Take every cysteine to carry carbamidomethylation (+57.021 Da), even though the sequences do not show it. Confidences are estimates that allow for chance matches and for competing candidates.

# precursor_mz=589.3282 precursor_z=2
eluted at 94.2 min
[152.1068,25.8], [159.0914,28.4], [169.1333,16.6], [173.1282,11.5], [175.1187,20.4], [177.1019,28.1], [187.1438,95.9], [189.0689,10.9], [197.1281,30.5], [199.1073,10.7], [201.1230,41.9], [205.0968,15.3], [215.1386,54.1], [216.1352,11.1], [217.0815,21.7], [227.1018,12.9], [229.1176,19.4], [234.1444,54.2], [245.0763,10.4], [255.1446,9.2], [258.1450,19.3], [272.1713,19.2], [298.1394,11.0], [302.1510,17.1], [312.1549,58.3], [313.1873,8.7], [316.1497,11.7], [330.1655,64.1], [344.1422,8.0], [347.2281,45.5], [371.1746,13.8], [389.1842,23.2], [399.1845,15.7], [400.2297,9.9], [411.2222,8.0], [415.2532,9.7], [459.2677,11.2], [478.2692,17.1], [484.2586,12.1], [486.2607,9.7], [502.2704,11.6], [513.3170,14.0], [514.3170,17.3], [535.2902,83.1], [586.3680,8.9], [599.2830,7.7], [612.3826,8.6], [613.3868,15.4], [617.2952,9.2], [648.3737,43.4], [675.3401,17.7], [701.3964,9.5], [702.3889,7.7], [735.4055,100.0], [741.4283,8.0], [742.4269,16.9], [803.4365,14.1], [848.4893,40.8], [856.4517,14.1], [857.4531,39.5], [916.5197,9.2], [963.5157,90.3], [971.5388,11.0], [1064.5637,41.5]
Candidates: {"LTDLSIGMLSK": 0.99}
Elemental formula: C51H92N12O17S; Monoisotopic mass: 1176.6424 Da; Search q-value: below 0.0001; Source protein: DNA-binding protein, putative (SPO1583, Q5LT31); Neutral mass: 1176.642 Da
Annotation:
[152.1068,25.8] (?), [159.0914,28.4] (?), [169.1333,16.6] (?), [173.1282,11.5] (int. LS-28), [175.1187,20.4] (?), [177.1019,28.1] (?), [187.1438,95.9] (a2), [189.0689,10.9] (int. GM), [197.1281,30.5] (b2-18), [199.1073,10.7] (?), [201.1230,41.9] (int. LS), [205.0968,15.3] (?), [215.1386,54.1] (b2), [216.1352,11.1] (y2-18), [217.0815,21.7] (int. TD), [227.1018,12.9] (?), [229.1176,19.4] (int. DL), [234.1444,54.2] (y2), [245.0763,10.4] (?), [255.1446,9.2] (?), [258.1450,19.3] (int. SIG), [272.1713,19.2] (?), [298.1394,11.0] (int. DLS-18), [302.1510,17.1] (int. IGM), [312.1549,58.3] (b3-18), [313.1873,8.7] (?), [316.1497,11.7] (int. DLS), [330.1655,64.1] (b3), [344.1422,8.0] (?), [347.2281,45.5] (y3), [371.1746,13.8] (?), [389.1842,23.2] (int. SIGM), [399.1845,15.7] (?), [400.2297,9.9] (?), [411.2222,8.0] (?), [415.2532,9.7] (?), [459.2677,11.2] (?), [478.2692,17.1] (y4), [484.2586,12.1] (?), [486.2607,9.7] (?), [502.2704,11.6] (?), [513.3170,14.0] (?), [514.3170,17.3] (?), [535.2902,83.1] (y5), [586.3680,8.9] (?), [599.2830,7.7] (?), [612.3826,8.6] (?), [613.3868,15.4] (?), [617.2952,9.2] (?), [648.3737,43.4] (y6), [675.3401,17.7] (?), [701.3964,9.5] (?), [702.3889,7.7] (?), [735.4055,100.0] (y7), [741.4283,8.0] (?), [742.4269,16.9] (?), [803.4365,14.1] (?), [848.4893,40.8] (y8), [856.4517,14.1] (?), [857.4531,39.5] (?), [916.5197,9.2] (?), [963.5157,90.3] (y9), [971.5388,11.0] (?), [1064.5637,41.5] (y10)
Likely co-fragmented peptide: AVPEVDELLKTDGNIR/3 at m/z 590.32, with y1 175.1187, y4 459.2677, y6 675.3401, y7 803.4365, y8 916.5197

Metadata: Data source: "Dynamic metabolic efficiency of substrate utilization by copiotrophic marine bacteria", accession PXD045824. Species in the dataset: Alteromonas macleodii and Ruegeria pomeroyi DSS-3. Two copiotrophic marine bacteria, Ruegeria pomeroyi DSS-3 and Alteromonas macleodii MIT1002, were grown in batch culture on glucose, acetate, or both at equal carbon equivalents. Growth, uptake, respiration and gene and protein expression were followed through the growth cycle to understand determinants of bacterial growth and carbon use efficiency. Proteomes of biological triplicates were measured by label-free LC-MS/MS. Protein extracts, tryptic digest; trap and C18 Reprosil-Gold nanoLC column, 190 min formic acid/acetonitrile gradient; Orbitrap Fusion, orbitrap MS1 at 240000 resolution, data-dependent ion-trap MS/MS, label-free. Sample details: strain: DSS-3; material: cells; medium: glucose + acetate. Protein digestion was performed with trypsin. Data acquired on Orbitrap Fusion.